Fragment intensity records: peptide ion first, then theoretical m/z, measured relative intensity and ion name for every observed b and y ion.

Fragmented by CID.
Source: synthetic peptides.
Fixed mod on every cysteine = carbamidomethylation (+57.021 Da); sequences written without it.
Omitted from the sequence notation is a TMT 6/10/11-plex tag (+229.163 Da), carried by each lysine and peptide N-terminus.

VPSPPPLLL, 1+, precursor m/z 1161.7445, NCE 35
455.323 30 y_4
513.323 80 b_3
552.376 130 y_5
649.428 999 y_6
736.460 10 y_7
833.513 290 y_8
917.566 70 b_7
1030.650 280 b_8

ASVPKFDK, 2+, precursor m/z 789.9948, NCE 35
301.207 120 b_1
376.276 639 y_1
388.239 290 b_2
471.313 20 b_5^2
487.308 340 b_3
491.303 60 y_2
544.847 30 b_6^2
546.845 470 y_5^2
596.379 90 y_6^2
602.361 999 b_7^2
638.371 70 y_3
639.895 180 y_7^2
941.618 50 b_5
995.629 30 y_4
1088.687 40 b_6
1092.682 819 y_5
1191.750 80 y_6
1203.714 759 b_7
1278.782 140 y_7

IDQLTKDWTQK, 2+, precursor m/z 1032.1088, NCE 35
343.254 50 b_1
376.276 100 y_1
458.281 270 b_2
504.334 80 y_2
586.340 90 b_3
605.382 110 y_3
632.377 20 y_6^2
636.882 100 b_7^2
682.901 60 y_7^2
699.424 70 b_4
729.922 20 b_8^2
739.443 40 y_8^2
780.445 20 b_9^2
791.461 999 y_4
800.472 50 b_5
803.472 500 y_9^2
844.475 100 b_10^2
860.985 130 y_10^2
906.488 180 y_5
1157.729 100 b_6
1263.746 100 y_6
1272.756 919 b_7
1364.794 120 y_7
1458.836 70 b_8
1477.878 50 y_8
1559.883 60 b_9
1605.937 150 y_9
1687.942 70 b_10
1720.963 70 y_10

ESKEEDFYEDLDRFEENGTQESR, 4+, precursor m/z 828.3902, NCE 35
262.151 90 y_2
359.213 50 b_1
391.194 10 y_3
402.255 20 b_3^2
446.245 20 b_2
466.776 90 b_4^2
489.887 30 y_12^3
519.252 20 y_4
525.228 10 y_9^2
531.298 100 b_5^2
565.924 10 y_14^3
588.811 639 b_6^2
620.300 20 y_5
662.345 150 b_7^2
663.292 40 y_16^3
677.321 649 y_6
705.681 70 b_13^3
734.327 40 y_12^2
743.877 120 b_8^2
750.658 10 y_18^3
754.704 70 b_14^3
790.869 569 y_13^2
791.364 699 y_7
793.672 50 y_19^3
797.718 140 b_15^3
803.503 60 b_3
808.398 250 b_9^2
840.732 160 b_16^3
848.382 160 y_14^2
865.912 999 b_10^2
878.746 110 b_17^3
897.754 80 b_18^3
912.903 40 y_15^2
920.407 140 y_8
922.454 90 b_11^2
931.436 120 b_19^3
932.545 30 b_4
955.772 50 y_21^3
974.122 160 b_20^3
979.967 490 b_12^2
984.783 180 y_22^3
994.435 90 y_16^2
1017.137 360 b_21^3
1046.147 280 b_22^3
1049.449 120 y_9
1058.018 10 b_13^2
1061.588 40 b_5
1067.969 639 y_17^2
1125.483 100 y_18^2
1131.552 20 b_14^2
1176.615 20 b_6
1190.004 80 y_19^2
1196.073 10 b_15^2
1196.518 90 y_10
1254.525 20 y_20^2
1260.595 30 b_16^2
1317.616 20 b_17^2
1346.127 20 b_18^2
1396.651 20 b_19^2
1460.680 10 b_20^2

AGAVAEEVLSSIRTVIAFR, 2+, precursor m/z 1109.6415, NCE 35
358.229 155 b_2
429.266 444 b_3
506.309 89 y_4
528.334 400 b_4
531.825 22 y_9^2
575.341 22 y_10^2
599.371 311 b_5
605.377 133 y_5
631.883 22 y_11^2
681.417 67 y_12^2
706.425 266 y_6
728.414 710 b_6
745.938 266 y_13^2
756.933 178 b_13^2
807.457 133 b_14^2
810.459 155 y_14^2
845.978 133 y_15^2
857.457 999 b_7
862.526 133 y_7
895.512 133 y_16^2
913.533 422 b_16^2
931.031 222 y_17^2
949.051 444 b_17^2
956.525 577 b_8
959.541 178 y_18^2
975.610 44 y_8
1022.586 932 b_18^2
1062.642 155 y_9
1069.609 533 b_9
1149.674 111 y_10
1156.641 200 b_10
1243.673 67 b_11
1262.758 22 y_11
1356.757 22 b_12
1361.826 155 y_12
1490.869 178 y_13
1512.858 89 b_13
1712.974 67 b_15
1790.017 22 y_16
1826.058 67 b_16
1897.096 67 b_17

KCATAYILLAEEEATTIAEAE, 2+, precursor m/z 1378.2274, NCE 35
419.177 20 y_4
532.261 20 y_5
587.428 40 b_1
633.309 110 y_6
747.459 40 b_2
782.470 190 b_10^2
805.394 10 y_8
846.992 300 b_11^2
911.513 250 b_12^2
919.544 20 b_4
976.034 549 b_13^2
990.581 40 b_5
1011.553 999 b_14^2
1062.077 400 b_15^2
1112.600 140 b_16^2
1153.644 240 b_6
1169.142 110 b_17^2
1204.661 410 b_18^2
1263.559 60 y_12
1266.728 320 b_7
1269.182 380 b_19^2
1304.701 350 b_20^2
1379.812 100 b_8
1492.896 300 b_9
1563.933 100 b_10
1692.976 90 b_11
1822.018 70 b_12
1836.911 10 y_17
1951.061 40 b_13

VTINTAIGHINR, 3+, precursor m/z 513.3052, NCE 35
175.119 20 y_1
270.156 180 y_4^2
289.162 70 y_2
298.667 180 y_5^2
329.239 50 b_1
355.209 190 y_6^2
390.727 80 y_7^2
402.246 220 y_3
430.286 80 b_2
441.251 60 y_8^2
498.273 90 y_9^2
539.305 300 y_4
543.370 170 b_3
554.815 70 y_10^2
568.835 150 b_9^2
596.326 999 y_5
605.339 20 y_11^2
625.377 70 b_10^2
657.413 230 b_4
682.398 80 b_11^2
709.410 549 y_6
758.461 150 b_5
780.448 90 y_7
829.498 370 b_6
881.495 30 y_8
942.582 70 b_7
999.604 60 b_8

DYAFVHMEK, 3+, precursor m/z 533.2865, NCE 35
318.683 10 y_3^2
345.197 50 b_1
376.276 260 y_1
387.212 859 y_4^2
436.747 90 y_5^2
481.750 919 b_6^2
505.318 749 y_2
508.260 20 b_2
547.271 170 b_7^2
579.298 90 b_3
611.792 200 b_8^2
627.331 70 y_8^2
636.359 999 y_3
726.366 360 b_4
773.418 160 y_4
825.434 879 b_5
962.493 20 b_6

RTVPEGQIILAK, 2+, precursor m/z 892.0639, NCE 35
376.276 559 y_1
386.271 140 b_1
447.313 500 y_2
486.326 20 y_7^2
487.319 80 b_2
499.285 140 b_7^2
550.847 40 y_8^2
555.827 150 b_8^2
560.397 579 y_3
586.387 200 b_3
599.374 20 y_9^2
612.369 260 b_9^2
668.911 190 b_10^2
673.481 360 y_4
683.440 50 b_4
699.432 20 y_11^2
704.430 120 b_11^2
786.565 160 y_5
812.483 999 b_5
869.504 250 b_6
914.624 30 y_6
971.645 959 y_7
997.563 180 b_7
1100.688 40 y_8
1110.647 230 b_8
1197.740 959 y_9
1223.731 340 b_9
1296.809 160 y_10
1336.815 340 b_10
1397.857 250 y_11
1407.852 400 b_11

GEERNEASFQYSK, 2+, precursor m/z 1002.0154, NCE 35
376.276 150 y_1
416.234 120 b_2
463.308 230 y_2
472.735 30 b_6^2
494.769 10 y_6^2
530.287 10 y_7^2
545.277 120 b_3
625.304 10 b_9^2
626.371 220 y_3
689.333 70 b_10^2
701.378 110 b_4
729.881 609 y_10^2
754.430 170 y_4
770.865 40 b_11^2
794.402 999 y_11^2
814.381 10 b_12^2
815.421 150 b_5
858.923 40 y_12^2
901.498 190 y_5
944.464 490 b_6
1015.501 70 b_7
1059.567 599 y_7
1102.533 50 b_8
1188.610 110 y_8
1249.601 120 b_9
1302.653 190 y_9
1377.660 170 b_10
1458.754 100 y_10
1540.723 130 b_11
1587.797 50 y_11
1627.755 60 b_12
1716.839 10 y_12

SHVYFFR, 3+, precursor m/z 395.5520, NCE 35
175.119 20 y_1
227.634 160 b_2^2
235.132 110 y_3^2
277.168 190 b_3^2
316.663 70 y_4^2
317.202 50 b_1
322.187 80 y_2
358.700 160 b_4^2
366.197 180 y_5^2
432.234 30 b_5^2
454.261 999 b_2
469.256 569 y_3
553.330 160 b_3
632.319 719 y_4
731.388 60 y_5

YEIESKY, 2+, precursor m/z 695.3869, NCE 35
393.234 230 b_1
522.276 619 b_2
539.339 270 y_2
604.850 999 b_6^2
626.371 470 y_3
635.360 230 b_3
755.414 350 y_4
764.403 380 b_4
851.435 100 b_5
868.498 539 y_5
997.540 350 y_6

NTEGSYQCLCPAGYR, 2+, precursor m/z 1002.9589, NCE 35
338.182 20 y_2
344.213 200 b_1
395.204 80 y_3
418.708 20 y_7^2
445.261 190 b_2
466.241 30 y_4
498.723 20 y_8^2
562.752 20 y_9^2
563.294 639 y_5
574.303 509 b_3
631.325 180 b_4
644.284 40 y_10^2
687.800 20 y_11^2
716.311 70 y_12^2
718.357 360 b_5
723.324 440 y_6
780.832 20 y_13^2
831.356 30 y_14^2
836.408 270 y_7
881.420 360 b_6
996.439 80 y_8
1009.479 220 b_7
1124.498 340 y_9
1169.509 300 b_8
1282.594 390 b_9
1287.561 360 y_10
1374.593 180 y_11
1431.614 999 y_12
1442.624 679 b_10
1539.677 20 b_11
1560.657 300 y_13
1610.714 120 b_12
1661.705 300 y_14
1667.735 60 b_13
1830.799 200 b_14